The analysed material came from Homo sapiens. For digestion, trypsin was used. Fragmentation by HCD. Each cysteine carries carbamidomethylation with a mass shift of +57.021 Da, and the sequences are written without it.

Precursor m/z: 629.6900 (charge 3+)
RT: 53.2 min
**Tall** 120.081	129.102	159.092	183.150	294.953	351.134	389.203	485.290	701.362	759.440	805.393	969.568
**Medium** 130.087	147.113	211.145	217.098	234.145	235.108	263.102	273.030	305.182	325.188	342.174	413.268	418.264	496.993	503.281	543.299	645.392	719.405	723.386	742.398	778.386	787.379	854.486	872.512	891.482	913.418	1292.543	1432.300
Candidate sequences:
* FDGPM(ox)KILPLNNLLASK [probable, 90%]
PTMs: oxidation on M5; Chemical formula: C86H143N21O24S; Error: +7.7 ppm; Cleavages seen: 10 of 16; Protein: Gamma-aminobutyric acid receptor subunit alpha-3 (GABRA3, P34903); Protein's organism: Homo sapiens; Neutral mass: 1886.048 Da
Fragment ions:
- 120.081: Imm-F
- 969.568: y9
- 759.440: y7
- 805.393: b7
- 183.150: LP-CO internal
- 485.290: y9++
- 129.102: y1-H2O
- 234.145: y2
- 787.379: b7-H2O
- 342.174: LNN internal
- 645.392: y6
- 263.102: b2
- 325.188: PLN internal
- 211.145: LP internal
- 418.264: y4
- 305.182: y3
- 147.113: y1
- 742.398: y7-NH3
- 130.087: y1-NH3
- 872.512: y8
- 235.108: a2